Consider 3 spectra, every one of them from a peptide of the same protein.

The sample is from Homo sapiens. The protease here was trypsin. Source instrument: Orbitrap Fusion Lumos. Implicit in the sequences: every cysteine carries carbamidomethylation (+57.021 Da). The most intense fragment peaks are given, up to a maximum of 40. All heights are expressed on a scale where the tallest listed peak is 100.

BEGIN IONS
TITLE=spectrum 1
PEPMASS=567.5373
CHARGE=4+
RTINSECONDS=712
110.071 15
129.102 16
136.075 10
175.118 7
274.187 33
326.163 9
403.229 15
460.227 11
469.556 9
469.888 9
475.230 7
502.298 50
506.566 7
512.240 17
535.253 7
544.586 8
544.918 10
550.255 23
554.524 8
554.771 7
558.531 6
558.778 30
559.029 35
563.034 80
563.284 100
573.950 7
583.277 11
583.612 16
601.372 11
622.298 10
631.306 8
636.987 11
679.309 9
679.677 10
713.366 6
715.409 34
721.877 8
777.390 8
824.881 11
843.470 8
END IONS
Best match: ETKNSHQNKGHYQNVVEVR [99%]
Ion assignments: immonium H 110.071, immonium Y 136.075, y(1) 175.118, y(2) 274.187, y(3) 403.229, y(4) 502.298, precursor-H2O⁴⁺ 563.034, precursor-NH3⁴⁺ 563.284, y(5) 601.372, b(16)³⁺ 622.298, b(11)²⁺ 631.306, y(16)³⁺ 636.987, b(6)-H2O 679.309, y(17)³⁺ 679.677, y(18)³⁺ 713.366, y(6) 715.409, y(12)²⁺ 721.877, y(13)-NH3²⁺ 777.390, b(14)-H2O²⁺ 824.881, y(7) 843.470

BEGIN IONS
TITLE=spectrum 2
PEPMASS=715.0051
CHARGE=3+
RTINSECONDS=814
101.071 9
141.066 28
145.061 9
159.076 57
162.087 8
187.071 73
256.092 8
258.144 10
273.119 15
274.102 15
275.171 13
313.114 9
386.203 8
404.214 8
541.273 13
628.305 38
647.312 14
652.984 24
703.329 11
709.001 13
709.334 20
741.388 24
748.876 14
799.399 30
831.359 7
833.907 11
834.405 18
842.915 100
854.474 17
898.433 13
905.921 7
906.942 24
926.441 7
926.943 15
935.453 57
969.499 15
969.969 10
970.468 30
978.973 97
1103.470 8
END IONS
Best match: GESGQSTNREQDLLSHEQK [99%]
Ion assignments: immonium Q 101.071, internal SG 145.061, a(2) 159.076, b(2) 187.071, b(3)-H2O 256.092, y(2)-NH3 258.144, internal SGQ 273.119, b(3) 274.102, y(2) 275.171, b(4)-H2O 313.114, y(3)-H2O 386.203, y(3) 404.214, y(4) 541.273, y(5) 628.305, y(17)³⁺ 652.984, precursor-H2O³⁺ 709.001, precursor-NH3³⁺ 709.334, y(6) 741.388, y(12)²⁺ 748.876, y(13)²⁺ 799.399, y(14)-H2O²⁺ 833.907, y(14)-NH3²⁺ 834.405, y(14)²⁺ 842.915, y(7) 854.474, y(15)-NH3²⁺ 898.433, y(15)²⁺ 906.942, y(16)-H2O²⁺ 926.441, y(16)-NH3²⁺ 926.943, y(16)²⁺ 935.453, y(8) 969.499, y(17)-H2O²⁺ 969.969, y(17)²⁺ 978.973

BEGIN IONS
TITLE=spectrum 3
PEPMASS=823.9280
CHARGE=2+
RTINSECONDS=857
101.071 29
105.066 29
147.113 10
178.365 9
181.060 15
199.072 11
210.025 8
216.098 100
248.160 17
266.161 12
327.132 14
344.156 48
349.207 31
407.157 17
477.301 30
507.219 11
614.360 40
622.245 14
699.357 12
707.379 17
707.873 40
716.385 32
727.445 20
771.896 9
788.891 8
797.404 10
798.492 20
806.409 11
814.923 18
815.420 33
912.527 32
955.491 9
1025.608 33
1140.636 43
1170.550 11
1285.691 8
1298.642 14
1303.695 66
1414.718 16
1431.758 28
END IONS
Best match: SQQYDLNALHKTTK [99%]
Ion assignments: immonium Q 101.071, y(1) 147.113, b(2)-NH3 199.072, b(2) 216.098, y(2) 248.160, internal HK 266.161, b(3)-NH3 327.132, b(3) 344.156, y(3) 349.207, internal QYD 407.157, y(4) 477.301, b(4) 507.219, y(5) 614.360, b(5) 622.245, y(12)-H2O²⁺ 707.379, y(12)-NH3²⁺ 707.873, y(12)²⁺ 716.385, y(6) 727.445, y(13)-NH3²⁺ 771.896, precursor-H2O²⁺ 814.923, precursor-NH3²⁺ 815.420, y(8) 912.527, y(9) 1025.608, y(10) 1140.636, b(10) 1170.550, y(11)-H2O 1285.691, b(11) 1298.642, y(11) 1303.695, y(12)-NH3 1414.718, y(12) 1431.758

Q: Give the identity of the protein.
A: Semenogelin-1 (SEMG1, P04279).

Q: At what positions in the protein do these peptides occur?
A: SQQYDLNALHKTTK (82-95), ETKNSHQNKGHYQNVVEVR (209-227), GESGQSTNREQDLLSHEQK (405-423).

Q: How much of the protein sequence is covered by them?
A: Of 462 residues, they cover 52 (11%).